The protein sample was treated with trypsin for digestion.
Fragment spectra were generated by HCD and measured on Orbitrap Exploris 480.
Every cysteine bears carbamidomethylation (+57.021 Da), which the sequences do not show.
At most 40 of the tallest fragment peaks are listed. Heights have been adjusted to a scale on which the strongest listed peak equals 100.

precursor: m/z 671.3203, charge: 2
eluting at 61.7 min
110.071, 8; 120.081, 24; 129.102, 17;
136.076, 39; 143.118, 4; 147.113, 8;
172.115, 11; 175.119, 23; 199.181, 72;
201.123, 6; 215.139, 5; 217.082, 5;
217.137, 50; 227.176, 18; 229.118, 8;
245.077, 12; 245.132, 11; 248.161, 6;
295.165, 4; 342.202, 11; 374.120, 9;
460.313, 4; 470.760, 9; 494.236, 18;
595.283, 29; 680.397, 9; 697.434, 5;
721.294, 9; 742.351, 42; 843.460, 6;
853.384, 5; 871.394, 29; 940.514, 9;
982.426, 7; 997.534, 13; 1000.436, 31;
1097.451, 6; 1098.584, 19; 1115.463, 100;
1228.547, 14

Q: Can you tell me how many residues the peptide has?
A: Number of residues: 11.

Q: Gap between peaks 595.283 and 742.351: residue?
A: gap=147.068; residue=phenylalanine (F); residue mass=147.068

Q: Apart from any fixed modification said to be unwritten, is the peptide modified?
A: Nope.

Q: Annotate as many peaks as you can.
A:
| m/z | ion |
|---|---|
| 175.119 | y1 +R |
| 494.236 | y4 +GFD |
| 595.283 | y5 +T |
| 742.351 | y6 +F |
| 871.394 | y7 +E |
| 1000.436 | y8 +E |
| 1115.463 | y9 +D |
| 1228.547 | y10 +L |
| 227.176 | b2 +LL |
| 342.202 | b3 +D |
| 853.384 | y7-H2O |
| 982.426 | y8-H2O |
| 1097.451 | y9-H2O |
| 199.181 | a2 |
| 201.123 | LD-CO internal |
| 217.082 | DE-CO internal |
| 229.118 | LD internal |
| 245.077 | DE internal |
| 374.120 | DEE internal |
| 120.081 | F immonium |

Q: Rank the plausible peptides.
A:
1. LLDEEFTGFDR (near certain)

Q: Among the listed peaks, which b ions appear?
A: b2 and b3.